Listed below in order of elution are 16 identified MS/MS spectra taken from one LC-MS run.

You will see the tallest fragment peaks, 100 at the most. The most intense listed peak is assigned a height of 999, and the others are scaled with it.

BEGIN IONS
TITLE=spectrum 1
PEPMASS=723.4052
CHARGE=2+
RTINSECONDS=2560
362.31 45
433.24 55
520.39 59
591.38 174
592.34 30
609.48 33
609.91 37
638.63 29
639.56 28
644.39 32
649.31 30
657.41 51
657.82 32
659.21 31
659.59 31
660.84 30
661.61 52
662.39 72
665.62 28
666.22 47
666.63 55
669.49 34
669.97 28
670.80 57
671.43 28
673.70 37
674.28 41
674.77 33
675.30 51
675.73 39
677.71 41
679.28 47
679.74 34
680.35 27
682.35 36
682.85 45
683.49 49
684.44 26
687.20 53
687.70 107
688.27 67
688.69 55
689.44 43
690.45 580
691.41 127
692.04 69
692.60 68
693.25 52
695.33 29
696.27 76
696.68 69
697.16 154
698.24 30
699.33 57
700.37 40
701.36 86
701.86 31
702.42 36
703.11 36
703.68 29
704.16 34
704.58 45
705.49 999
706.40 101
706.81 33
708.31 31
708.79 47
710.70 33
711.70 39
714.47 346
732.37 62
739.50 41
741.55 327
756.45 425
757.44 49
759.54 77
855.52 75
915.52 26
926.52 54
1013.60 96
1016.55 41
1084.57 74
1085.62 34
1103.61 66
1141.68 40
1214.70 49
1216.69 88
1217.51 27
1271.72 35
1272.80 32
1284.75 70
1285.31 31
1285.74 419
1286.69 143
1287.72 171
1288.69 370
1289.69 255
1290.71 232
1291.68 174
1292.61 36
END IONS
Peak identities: 756.45: y8, 855.52: y9, 926.52: y10, 1013.60: y11, 1084.57: y12, 362.31: b1, 433.24: b2, 520.39: b3, 591.38: b4, 690.45: b5, 915.52: b8, 1016.55: b9, 1103.61: b10, 1271.72: b12, 714.47: precursor-H2O^2, 592.34: b4 iso1, 691.41: b5 iso1, 757.44: y8 iso1, 1272.80: b12 iso1
Proposed sequence: (+304.21)-GASAVPGATSPAR
Confidence: 99%
Lower-ranked matches: none found
Monoisotopic mass: 1444.7959 Da
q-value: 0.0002

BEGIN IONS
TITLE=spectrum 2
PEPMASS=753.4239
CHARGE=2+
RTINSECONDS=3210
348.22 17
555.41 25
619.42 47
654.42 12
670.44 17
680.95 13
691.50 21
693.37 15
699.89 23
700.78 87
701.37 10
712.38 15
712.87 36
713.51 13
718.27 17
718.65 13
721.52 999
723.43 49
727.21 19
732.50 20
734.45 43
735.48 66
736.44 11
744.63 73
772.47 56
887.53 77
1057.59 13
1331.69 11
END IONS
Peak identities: 619.42: y5, 734.45: y6, 772.47: b4, 887.53: b5
Proposed sequence: (+304.21)-VRPDDVVM(+15.99)VR
Confidence: 90%
Lower-ranked matches: none found
Monoisotopic mass: 1504.8356 Da
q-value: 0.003

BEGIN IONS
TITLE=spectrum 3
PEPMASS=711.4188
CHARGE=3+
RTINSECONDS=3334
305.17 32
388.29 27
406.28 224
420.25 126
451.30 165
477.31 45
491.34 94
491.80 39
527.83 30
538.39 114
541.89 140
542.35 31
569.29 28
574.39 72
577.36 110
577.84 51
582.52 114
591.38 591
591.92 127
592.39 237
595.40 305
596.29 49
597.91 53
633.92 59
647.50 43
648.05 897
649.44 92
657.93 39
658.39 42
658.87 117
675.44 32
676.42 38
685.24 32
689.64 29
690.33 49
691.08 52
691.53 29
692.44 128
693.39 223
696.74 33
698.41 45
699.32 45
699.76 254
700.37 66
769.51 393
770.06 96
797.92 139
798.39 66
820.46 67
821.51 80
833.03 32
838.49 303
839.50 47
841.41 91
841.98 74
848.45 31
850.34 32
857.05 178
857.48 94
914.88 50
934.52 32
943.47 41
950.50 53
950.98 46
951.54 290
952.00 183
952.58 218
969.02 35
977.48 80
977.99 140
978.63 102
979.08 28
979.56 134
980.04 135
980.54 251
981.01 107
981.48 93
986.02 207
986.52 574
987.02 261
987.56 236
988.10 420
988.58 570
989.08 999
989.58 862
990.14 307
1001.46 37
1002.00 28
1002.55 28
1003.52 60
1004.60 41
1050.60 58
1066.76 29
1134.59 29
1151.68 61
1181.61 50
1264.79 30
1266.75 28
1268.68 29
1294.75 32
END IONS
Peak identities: 451.30: y1, 538.39: y2, 595.40: y3, 838.49: y5, 951.54: y6, 1050.60: y7, 1151.68: y8, 857.05: y10^2, 420.25: b1, 491.34: b3^2, 541.89: b4^2, 591.38: b5^2, 1294.75: b6, 648.05: b6^2, 769.51: b8^2, 797.92: b9^2, 841.41: b10^2, 577.36: y3-H2O, 692.44: y4-NH3, 820.46: y5-H2O, 582.52: b5-H2O^2, 596.29: y3 iso1, 839.50: y5 iso1
Proposed sequence: (+304.21)-DK(+304.21)ETVLENGSK(+304.21)
Confidence: 99%
Lower-ranked matches: none found
Monoisotopic mass: 2131.2306 Da
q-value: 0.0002

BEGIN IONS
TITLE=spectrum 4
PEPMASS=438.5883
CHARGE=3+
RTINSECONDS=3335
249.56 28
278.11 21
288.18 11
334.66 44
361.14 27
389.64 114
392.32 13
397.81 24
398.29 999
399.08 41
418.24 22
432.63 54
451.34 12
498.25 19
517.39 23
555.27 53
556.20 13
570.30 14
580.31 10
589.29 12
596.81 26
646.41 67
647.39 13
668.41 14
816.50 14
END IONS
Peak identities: 361.14: y3, 498.25: y4, 249.56: y4^2, 555.27: y5, 278.11: y5^2, 334.66: y6^2, 418.24: b1, 517.39: b2, 646.41: b3, 816.50: b5, 432.63: precursor-H2O^3, 556.20: y5 iso1, 647.39: b3 iso1
Proposed sequence: (+304.21)-LVELGHGER
Confidence: 99%
Lower-ranked matches: none found
Monoisotopic mass: 1312.7424 Da
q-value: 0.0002

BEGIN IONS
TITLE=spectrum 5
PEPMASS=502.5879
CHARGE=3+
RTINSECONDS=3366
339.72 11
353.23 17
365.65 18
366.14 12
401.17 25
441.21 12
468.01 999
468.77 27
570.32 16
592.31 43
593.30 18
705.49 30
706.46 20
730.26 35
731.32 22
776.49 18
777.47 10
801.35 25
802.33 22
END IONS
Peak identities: 570.32: y4, 730.26: y5, 801.35: y6, 401.17: y6^2, 592.31: b2, 705.49: b3, 776.49: b4, 593.30: b2 iso1, 731.32: y5 iso1, 777.47: b4 iso1
Proposed sequence: (+304.21)-TWLAC(+57.02)EEHR
Confidence: 90%
Lower-ranked matches: none found
Monoisotopic mass: 1504.7417 Da
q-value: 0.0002

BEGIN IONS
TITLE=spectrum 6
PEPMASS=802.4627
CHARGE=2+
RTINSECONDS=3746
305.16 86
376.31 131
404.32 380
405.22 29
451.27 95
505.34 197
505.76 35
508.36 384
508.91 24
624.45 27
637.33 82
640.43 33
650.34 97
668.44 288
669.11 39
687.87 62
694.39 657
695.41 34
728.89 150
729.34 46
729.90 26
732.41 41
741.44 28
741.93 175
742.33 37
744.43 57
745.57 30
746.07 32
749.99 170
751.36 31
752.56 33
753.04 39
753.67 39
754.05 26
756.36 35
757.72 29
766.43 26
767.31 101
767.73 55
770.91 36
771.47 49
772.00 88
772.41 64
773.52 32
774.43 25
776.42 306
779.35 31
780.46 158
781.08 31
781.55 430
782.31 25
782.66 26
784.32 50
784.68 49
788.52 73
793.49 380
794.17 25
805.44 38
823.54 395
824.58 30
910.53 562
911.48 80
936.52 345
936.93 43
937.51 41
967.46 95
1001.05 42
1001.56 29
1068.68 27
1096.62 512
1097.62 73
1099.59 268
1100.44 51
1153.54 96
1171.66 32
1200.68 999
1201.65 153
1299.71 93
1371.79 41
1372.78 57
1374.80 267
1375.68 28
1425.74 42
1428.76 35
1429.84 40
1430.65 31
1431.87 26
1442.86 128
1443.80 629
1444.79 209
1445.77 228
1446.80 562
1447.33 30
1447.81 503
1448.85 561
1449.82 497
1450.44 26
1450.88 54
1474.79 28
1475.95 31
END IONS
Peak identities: 451.27: y1, 508.36: y2, 637.33: y3, 694.39: y4, 823.54: y5, 936.52: y6, 1099.59: y7, 1200.68: y8, 404.32: b1, 505.34: b2, 668.44: b3, 781.55: b4, 910.53: b5, 967.46: b6, 1096.62: b7, 1153.54: b8, 805.44: y5-H2O, 650.34: b3-H2O, 376.31: a1, 640.43: a3, 793.49: precursor-H2O^2, 405.22: b1 iso1, 695.41: y4 iso1, 824.58: y5 iso1, 911.48: b5 iso1, 1097.62: b7 iso1, 1100.44: y7 iso1, 1201.65: y8 iso1
Proposed sequence: (+304.21)-VTYIEGEGK(+304.21)
Confidence: 99%
Lower-ranked matches: none found
Monoisotopic mass: 1602.9114 Da
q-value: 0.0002

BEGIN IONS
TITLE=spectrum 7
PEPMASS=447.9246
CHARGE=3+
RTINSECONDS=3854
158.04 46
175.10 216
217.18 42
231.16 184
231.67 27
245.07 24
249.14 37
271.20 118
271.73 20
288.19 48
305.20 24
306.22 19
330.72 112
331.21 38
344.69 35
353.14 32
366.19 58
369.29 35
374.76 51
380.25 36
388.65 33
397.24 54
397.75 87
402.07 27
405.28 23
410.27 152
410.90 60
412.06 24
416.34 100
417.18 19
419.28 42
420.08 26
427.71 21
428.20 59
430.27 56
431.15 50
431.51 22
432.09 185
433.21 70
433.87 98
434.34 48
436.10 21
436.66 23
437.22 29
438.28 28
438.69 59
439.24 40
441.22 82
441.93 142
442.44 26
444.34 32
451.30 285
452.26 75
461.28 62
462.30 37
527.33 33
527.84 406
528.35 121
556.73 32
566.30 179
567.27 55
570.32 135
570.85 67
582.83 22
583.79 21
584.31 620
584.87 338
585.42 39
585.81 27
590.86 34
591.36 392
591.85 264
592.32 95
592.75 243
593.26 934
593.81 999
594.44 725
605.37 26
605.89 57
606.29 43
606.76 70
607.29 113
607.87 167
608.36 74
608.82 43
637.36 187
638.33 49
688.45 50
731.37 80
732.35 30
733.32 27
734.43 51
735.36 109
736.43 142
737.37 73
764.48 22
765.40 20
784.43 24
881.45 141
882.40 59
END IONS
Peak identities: 175.10: y1, 288.19: y2, 451.30: y3, 566.30: y4, 637.36: y5, 784.43: y6, 881.45: y7, 441.22: y7^2, 461.28: b1, 231.16: b1^2, 527.84: b6^2, 584.31: b7^2, 271.20: y2-NH3, 688.45: b3-NH3, 452.26: y3 iso1, 567.27: y4 iso1, 638.33: y5 iso1, 882.40: y7 iso1
Proposed sequence: (+304.21)-RPFADYLR
Confidence: 99%
Lower-ranked matches: none found
Monoisotopic mass: 1340.7526 Da
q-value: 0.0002

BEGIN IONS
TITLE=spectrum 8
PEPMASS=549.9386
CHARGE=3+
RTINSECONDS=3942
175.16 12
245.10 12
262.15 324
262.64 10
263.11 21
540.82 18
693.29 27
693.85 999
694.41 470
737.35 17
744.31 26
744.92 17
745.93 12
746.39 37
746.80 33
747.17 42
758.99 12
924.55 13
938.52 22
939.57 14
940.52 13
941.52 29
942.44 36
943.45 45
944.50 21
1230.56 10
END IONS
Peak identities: 175.16: y1, 262.15: y2, 693.85: b8^2
Proposed sequence: (+304.21)-GRPWYC(+57.02)FDSR
Confidence: 90%
Lower-ranked matches: none found
Monoisotopic mass: 1646.7948 Da
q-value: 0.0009

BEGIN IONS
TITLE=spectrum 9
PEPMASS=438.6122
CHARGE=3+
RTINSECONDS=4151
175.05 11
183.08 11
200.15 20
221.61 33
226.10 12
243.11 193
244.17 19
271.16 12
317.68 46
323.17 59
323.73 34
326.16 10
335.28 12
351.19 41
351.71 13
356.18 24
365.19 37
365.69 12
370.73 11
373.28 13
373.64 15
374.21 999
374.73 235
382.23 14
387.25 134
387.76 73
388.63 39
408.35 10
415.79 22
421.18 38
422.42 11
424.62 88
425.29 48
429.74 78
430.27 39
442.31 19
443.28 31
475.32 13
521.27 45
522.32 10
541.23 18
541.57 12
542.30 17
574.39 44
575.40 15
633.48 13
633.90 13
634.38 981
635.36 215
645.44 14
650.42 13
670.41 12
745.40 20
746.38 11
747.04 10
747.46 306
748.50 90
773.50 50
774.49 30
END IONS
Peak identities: 221.61: y4^2, 574.39: b3, 773.50: b5, 387.25: b5^2, 425.29: y4-NH3, 575.40: b3 iso1, 774.49: b5 iso1
Proposed sequence: (+304.21)-GIVAQVPLGR
Confidence: 90%
Lower-ranked matches: none found
Monoisotopic mass: 1312.8152 Da
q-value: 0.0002

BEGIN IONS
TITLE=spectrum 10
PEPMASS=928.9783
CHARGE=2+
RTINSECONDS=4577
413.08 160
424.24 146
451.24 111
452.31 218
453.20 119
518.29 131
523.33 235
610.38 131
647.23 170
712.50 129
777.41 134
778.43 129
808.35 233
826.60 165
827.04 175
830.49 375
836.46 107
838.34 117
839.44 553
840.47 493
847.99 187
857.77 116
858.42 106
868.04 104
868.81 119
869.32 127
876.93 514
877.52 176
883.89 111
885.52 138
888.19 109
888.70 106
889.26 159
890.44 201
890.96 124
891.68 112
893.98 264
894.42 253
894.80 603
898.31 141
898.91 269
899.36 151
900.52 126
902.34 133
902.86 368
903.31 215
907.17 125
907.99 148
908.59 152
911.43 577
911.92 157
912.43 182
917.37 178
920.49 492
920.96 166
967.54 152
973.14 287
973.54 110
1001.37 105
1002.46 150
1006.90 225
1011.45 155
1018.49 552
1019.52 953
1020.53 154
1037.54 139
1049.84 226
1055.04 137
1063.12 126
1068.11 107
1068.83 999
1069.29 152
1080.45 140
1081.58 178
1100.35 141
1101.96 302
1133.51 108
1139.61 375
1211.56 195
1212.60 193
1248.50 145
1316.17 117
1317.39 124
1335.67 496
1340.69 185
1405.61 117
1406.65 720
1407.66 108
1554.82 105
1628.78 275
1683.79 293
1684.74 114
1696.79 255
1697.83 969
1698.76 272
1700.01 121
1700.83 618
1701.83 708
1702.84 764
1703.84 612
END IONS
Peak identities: 518.29: y4, 777.41: y6, 890.44: y7, 1018.49: y8, 1133.51: y9, 1405.61: y12, 452.31: b1, 523.33: b2, 610.38: b3, 839.44: b5, 967.54: b6, 1080.45: b7, 1211.56: b8, 424.24: a1
Proposed sequence: (+304.21)-FASNDQLMQTIER
Confidence: 90%
Lower-ranked matches: none found
Monoisotopic mass: 1855.9423 Da
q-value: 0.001

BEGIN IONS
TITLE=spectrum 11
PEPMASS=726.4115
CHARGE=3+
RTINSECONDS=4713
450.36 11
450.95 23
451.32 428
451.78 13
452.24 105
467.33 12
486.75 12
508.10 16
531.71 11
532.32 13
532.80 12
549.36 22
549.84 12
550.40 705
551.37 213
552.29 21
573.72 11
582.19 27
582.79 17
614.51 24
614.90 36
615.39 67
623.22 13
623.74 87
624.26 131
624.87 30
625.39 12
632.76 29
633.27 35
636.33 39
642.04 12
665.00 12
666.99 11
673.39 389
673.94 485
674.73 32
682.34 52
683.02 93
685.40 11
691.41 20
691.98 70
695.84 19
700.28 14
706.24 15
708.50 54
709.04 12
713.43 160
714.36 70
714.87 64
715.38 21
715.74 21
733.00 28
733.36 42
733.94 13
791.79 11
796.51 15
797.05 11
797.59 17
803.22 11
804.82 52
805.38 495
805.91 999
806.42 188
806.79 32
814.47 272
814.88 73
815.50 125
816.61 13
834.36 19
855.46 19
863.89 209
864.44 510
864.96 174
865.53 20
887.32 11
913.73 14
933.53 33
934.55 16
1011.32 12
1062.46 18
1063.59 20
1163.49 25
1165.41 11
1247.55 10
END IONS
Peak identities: 451.32: y1, 550.40: y2, 713.43: y3, 814.47: y4, 933.53: b6, 1163.49: b8, 632.76: b9^2, 682.34: b10^2, 733.00: b11^2, 864.44: b13^2, 549.36: y7-H2O^2, 623.74: b9-H2O^2, 673.39: b10-H2O^2, 805.38: b12-H2O^2, 691.41: a4, 551.37: y2 iso1, 714.36: y3 iso1, 934.55: b6 iso1
Proposed sequence: (+304.21)-LVDSDVETTVTYVK(+304.21)
Confidence: 99%
Lower-ranked matches: none found
Monoisotopic mass: 2176.2124 Da
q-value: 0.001

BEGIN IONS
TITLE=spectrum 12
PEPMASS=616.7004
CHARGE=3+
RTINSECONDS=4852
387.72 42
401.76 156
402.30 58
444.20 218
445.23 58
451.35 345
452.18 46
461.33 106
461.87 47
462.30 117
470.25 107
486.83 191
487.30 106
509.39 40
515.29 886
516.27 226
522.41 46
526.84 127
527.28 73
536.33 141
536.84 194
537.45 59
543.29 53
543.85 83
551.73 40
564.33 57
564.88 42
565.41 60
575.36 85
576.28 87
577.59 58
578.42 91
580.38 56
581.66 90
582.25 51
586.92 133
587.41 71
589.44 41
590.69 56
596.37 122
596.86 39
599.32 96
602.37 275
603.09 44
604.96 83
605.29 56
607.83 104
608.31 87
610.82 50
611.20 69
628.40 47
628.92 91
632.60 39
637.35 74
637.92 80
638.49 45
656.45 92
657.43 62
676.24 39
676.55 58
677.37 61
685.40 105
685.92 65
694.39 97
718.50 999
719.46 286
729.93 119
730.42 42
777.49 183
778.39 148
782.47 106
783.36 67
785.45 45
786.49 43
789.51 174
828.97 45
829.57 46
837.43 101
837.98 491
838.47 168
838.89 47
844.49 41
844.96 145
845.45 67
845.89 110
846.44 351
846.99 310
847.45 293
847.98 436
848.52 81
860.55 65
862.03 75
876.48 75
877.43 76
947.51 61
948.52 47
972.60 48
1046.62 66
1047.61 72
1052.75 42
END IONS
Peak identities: 462.30: y4, 575.36: y5, 777.49: y7, 876.48: y8, 947.51: y9, 1046.62: y10, 461.33: b1, 401.76: b4^2, 451.35: b5^2, 972.60: b6, 486.83: b6^2, 536.33: b7^2, 586.92: b8^2, 837.98: b13^2, 444.20: y4-H2O, 656.45: b3-NH3, 694.39: y13^2 or b10^2, 948.52: y9 iso1
Proposed sequence: (+304.21)-RIVEVAVTTLATDR
Confidence: 99%
Lower-ranked matches: none found
Monoisotopic mass: 1847.0801 Da
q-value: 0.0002

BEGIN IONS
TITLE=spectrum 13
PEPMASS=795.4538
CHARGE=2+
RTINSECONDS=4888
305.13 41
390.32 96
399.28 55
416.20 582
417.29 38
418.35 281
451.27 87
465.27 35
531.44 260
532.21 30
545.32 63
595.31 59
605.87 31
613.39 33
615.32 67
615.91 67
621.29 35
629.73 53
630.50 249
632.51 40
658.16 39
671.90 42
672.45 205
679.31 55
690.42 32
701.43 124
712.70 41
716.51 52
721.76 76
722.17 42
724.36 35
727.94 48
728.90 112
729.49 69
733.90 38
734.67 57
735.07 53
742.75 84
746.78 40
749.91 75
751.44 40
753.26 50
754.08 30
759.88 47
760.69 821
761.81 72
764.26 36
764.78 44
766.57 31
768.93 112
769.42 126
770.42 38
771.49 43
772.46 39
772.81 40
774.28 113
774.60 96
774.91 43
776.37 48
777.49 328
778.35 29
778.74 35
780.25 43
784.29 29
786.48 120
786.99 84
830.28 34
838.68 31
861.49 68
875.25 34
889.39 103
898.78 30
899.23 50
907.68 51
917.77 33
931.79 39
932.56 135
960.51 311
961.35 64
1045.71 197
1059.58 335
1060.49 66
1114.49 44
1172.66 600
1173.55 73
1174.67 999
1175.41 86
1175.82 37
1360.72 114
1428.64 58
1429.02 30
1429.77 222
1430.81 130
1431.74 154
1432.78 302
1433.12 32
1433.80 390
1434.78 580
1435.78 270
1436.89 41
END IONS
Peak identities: 416.20: y4, 545.32: y5, 729.49: y7, 889.39: y8, 960.51: y9, 1059.58: y10, 1172.66: y11, 418.35: b1, 531.44: b2, 630.50: b3, 701.43: b4, 861.49: b5, 932.56: b6, 1045.71: b7, 1174.67: b8, 399.28: y4-NH3, 390.32: a1, 786.48: precursor-H2O^2, 417.29: y4 iso1, 961.35: y9 iso1, 1060.49: y10 iso1, 1173.55: y11 iso1
Proposed sequence: (+304.21)-LLVAC(+57.02)ALEPGSR
Confidence: 99%
Lower-ranked matches: none found
Monoisotopic mass: 1588.8932 Da
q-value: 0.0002

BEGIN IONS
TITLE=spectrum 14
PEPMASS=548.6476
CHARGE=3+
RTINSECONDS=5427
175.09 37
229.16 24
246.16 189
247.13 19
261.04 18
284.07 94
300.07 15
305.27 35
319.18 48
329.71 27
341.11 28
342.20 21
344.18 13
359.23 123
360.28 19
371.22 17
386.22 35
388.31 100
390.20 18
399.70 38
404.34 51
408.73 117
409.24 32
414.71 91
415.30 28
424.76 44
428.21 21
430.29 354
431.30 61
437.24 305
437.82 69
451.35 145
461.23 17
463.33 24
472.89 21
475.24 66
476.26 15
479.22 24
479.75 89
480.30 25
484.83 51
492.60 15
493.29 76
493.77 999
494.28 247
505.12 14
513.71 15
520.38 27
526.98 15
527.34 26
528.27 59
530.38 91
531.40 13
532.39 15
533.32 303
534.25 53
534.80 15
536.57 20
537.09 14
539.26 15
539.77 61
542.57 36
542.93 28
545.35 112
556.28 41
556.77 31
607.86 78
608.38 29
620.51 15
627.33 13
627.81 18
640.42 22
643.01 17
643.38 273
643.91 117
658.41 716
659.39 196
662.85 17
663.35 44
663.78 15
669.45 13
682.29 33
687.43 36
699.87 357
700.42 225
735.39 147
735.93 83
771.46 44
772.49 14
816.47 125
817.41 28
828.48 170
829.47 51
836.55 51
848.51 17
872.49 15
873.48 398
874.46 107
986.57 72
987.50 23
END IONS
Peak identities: 175.09: y1, 246.16: y2, 359.23: y3, 430.29: y4, 545.35: y5, 658.41: y6, 329.71: y6^2, 771.46: y7, 386.22: y7^2, 828.48: y8, 414.71: y8^2, 479.75: y9^2, 556.28: y11^2, 404.34: b1, 533.32: b2, 687.43: b4, 816.47: b5, 408.73: b5^2, 873.48: b6, 437.24: b6^2, 986.57: b7, 493.77: b7^2, 607.86: b9^2, 643.38: b10^2, 699.87: b11^2, 735.39: b12^2, 229.16: y2-NH3, 527.34: y5-H2O, 528.27: y5-NH3, 640.42: y6-H2O, 360.28: y3 iso1, 431.30: y4 iso1, 534.25: b2 iso1, 659.39: y6 iso1, 772.49: y7 iso1, 817.41: b5 iso1, 829.47: y8 iso1, 874.46: b6 iso1, 987.50: b7 iso1
Proposed sequence: (+304.21)-VEPGEGLLDALAR
Confidence: 99%
Lower-ranked matches: none found
Monoisotopic mass: 1642.9215 Da
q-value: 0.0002

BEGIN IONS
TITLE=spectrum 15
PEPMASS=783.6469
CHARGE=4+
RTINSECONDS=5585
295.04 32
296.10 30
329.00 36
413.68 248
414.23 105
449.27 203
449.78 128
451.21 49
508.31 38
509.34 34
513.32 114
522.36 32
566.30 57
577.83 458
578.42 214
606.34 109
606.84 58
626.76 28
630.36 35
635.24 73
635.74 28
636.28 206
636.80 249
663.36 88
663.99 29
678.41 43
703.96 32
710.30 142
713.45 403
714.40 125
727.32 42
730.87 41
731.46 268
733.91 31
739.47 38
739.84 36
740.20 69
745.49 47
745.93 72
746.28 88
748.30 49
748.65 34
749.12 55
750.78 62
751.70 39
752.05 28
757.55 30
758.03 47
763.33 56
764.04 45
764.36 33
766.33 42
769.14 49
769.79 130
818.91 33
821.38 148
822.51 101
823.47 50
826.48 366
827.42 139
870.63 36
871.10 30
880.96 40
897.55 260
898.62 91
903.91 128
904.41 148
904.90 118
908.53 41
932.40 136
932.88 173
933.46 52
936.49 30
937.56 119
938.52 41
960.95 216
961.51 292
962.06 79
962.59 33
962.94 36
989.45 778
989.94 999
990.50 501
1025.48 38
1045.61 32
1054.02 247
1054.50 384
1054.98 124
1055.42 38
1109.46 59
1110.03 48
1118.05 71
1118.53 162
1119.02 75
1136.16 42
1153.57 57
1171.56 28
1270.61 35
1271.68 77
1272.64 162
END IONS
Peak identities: 678.41: y6, 748.65: y13^2, 904.41: y16^2, 960.95: y18^2, 989.94: y19^2, 1054.50: y20^2, 1118.53: y21^2, 1153.57: y22^2, 566.30: b3, 713.45: b4, 826.48: b5, 897.55: b6, 1025.48: b7, 577.83: b8^2, 769.79: b13^2 or y22^3, 932.40: y17^2 or y9-NH3, 714.40: b4 iso1, 827.42: b5 iso1, 898.62: b6 iso1
Proposed sequence: (+304.21)-GFGFIAQEGGGPDVFVHYSAINANGFR
Confidence: 99%
Lower-ranked matches: none found
Monoisotopic mass: 3130.5586 Da
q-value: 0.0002

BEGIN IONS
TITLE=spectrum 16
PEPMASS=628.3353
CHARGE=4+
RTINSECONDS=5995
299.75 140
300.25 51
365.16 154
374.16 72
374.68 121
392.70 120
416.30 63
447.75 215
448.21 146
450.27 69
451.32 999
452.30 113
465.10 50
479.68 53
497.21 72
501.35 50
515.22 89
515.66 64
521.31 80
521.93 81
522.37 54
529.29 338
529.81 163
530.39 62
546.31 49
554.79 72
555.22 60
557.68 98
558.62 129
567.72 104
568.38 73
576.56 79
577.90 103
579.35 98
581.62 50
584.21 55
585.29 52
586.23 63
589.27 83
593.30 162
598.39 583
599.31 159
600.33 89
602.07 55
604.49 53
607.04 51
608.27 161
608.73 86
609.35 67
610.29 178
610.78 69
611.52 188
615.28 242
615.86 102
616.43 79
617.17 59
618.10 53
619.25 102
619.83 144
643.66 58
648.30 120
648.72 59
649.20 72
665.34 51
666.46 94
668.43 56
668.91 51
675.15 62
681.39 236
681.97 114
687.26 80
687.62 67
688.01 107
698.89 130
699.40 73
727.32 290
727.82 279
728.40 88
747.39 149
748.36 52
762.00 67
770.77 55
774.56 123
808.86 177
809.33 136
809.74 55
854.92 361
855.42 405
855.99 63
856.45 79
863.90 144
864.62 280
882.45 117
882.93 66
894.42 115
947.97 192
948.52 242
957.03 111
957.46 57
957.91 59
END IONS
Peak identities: 451.32: y1, 598.39: y2, 855.42: y4, 698.89: y9^2, 727.32: y10^2, 808.86: y11^2, 882.45: y12^2, 589.27: b3, 747.39: b5, 894.42: b6, 529.29: b7^2, 608.27: b9^2, 863.90: b14^2, 957.03: b15^2, 854.92: b14-H2O^2, 452.30: y1 iso1, 599.31: y2 iso1, 748.36: b5 iso1
Proposed sequence: (+304.21)-AVNSAFYGTPDLDAWFK(+304.21)
Confidence: 99%
Lower-ranked matches: none found
Monoisotopic mass: 2509.3139 Da
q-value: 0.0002

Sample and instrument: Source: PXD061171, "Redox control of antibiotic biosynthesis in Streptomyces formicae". The specimen is from Streptomyces formicae. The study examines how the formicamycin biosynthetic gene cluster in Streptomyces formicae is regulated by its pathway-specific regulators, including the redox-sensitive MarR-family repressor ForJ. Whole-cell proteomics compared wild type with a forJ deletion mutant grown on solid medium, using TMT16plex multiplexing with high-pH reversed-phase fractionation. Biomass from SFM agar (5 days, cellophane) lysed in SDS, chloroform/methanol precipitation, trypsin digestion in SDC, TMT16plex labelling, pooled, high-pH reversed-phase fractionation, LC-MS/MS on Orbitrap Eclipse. The sample: material: whole-cell biomass; medium: SFM agar; time: 5 days growth. Proteolysis: trypsin. Peptides were fragmented with CID and the spectra were recorded on Orbitrap Eclipse. The fragment scans are low resolution (about ±0.5 m/z).